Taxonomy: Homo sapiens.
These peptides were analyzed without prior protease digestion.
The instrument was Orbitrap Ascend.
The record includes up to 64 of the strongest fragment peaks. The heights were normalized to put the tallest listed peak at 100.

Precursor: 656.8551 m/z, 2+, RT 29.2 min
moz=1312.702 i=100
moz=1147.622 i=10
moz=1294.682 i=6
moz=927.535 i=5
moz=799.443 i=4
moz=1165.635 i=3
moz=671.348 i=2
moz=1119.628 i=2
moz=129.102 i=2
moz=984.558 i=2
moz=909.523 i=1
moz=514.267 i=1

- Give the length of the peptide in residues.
  The peptide has 11 residues.

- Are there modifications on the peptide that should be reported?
  None to report.

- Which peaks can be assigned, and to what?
  514.27: y4 | 671.35: b6 | 799.44: b7 +K | 927.54: b8 +K | 984.56: b9 +G | 1147.62: b10 +Y | 909.52: b8-H2O | 1119.63: a10 | 1312.70: precursor

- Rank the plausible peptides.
  1) RTVGQEKKGYF, probability 99%

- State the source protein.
  Glutamine synthetase (GLUL, P15104), residues 327 to 337.

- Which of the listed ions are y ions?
  y4.

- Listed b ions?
  b6, b7, b8, b9 and b10.